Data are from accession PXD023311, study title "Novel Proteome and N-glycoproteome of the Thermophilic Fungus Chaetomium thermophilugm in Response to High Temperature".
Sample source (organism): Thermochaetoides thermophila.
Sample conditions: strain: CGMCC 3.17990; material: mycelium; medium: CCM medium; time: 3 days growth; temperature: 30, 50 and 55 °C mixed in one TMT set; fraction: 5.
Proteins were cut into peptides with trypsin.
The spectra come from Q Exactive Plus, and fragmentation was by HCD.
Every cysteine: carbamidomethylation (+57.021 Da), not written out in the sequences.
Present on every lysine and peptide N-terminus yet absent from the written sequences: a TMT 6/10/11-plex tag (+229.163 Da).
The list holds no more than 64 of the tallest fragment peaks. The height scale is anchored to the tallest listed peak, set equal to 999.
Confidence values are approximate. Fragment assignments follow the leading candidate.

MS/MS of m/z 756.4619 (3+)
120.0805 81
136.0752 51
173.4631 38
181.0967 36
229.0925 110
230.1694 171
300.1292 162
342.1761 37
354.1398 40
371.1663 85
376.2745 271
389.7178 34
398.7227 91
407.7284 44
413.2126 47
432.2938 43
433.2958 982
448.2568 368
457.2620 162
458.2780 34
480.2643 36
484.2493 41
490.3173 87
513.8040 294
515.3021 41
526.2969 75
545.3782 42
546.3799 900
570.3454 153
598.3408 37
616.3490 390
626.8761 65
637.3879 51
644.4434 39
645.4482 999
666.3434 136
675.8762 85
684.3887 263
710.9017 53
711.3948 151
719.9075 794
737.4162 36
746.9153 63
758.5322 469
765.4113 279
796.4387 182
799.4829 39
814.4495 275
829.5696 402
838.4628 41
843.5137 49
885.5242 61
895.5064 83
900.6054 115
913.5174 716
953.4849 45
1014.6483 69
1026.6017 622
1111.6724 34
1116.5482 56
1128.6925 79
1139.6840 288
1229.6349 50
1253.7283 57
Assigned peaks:
645.45 y4
433.30 y2
546.38 y3
913.52 b7
1026.60 b8
758.53 y5
829.57 y6
616.35 b4
1139.68 b9
814.45 b6
376.27 y1
796.44 b6-H2O
230.17 tag ion
300.13 int. NNA
900.61 y7
229.09 int. NN
371.17 int. NNAA
895.51 b7-H2O
1128.69 y9
1014.65 y8
885.52 a7
1253.73 b10
413.21 int. INNA
515.30 b3
342.18 int. INN
598.34 b4-H2O
1111.67 y9-NH3
458.28 b2
Rank 1: DLGTPTVLINNAAIVIGK [confident, 99%]
Modified residues: only the fixed ones
Chemical formula: C97[13C]8H181N23[15N]2O29
Share of listed intensity explained: 66%
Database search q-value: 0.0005
Observed mass: 2266.364 Da
Residues the ladder does not order: D1-L2, P5-T6